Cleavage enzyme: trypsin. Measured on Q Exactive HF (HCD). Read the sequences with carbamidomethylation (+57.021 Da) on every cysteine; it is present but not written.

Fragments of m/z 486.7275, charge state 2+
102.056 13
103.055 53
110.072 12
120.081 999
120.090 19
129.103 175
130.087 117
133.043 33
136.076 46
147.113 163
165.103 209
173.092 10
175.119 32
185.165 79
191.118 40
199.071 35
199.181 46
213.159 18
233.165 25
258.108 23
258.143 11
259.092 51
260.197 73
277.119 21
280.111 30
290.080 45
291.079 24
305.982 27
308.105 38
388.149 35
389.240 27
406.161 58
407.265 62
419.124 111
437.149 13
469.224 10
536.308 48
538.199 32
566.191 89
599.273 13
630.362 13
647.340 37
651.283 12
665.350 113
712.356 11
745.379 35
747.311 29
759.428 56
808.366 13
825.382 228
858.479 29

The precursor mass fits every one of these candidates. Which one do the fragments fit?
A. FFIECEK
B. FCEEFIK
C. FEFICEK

FCEEFIK, labeled B.

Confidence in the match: high, 99%
Explained peaks: imm. E = 102.056, imm. F = 120.081, y1-H2O = 129.103, y1-NH3 = 130.087, imm. C(cam) = 133.043, y1 = 147.113, internal EE = 259.092, y2 = 260.197, internal EF = 277.119, a2 = 280.111, internal CE = 290.080, b2 = 308.105, internal EEF-H2O = 388.149, internal EEF = 406.161, y3 = 407.265, internal CEE = 419.124, b3 = 437.149, y4 = 536.308, a4 = 538.199, b4 = 566.191, y5-H2O = 647.340, y5 = 665.350, y6 = 825.382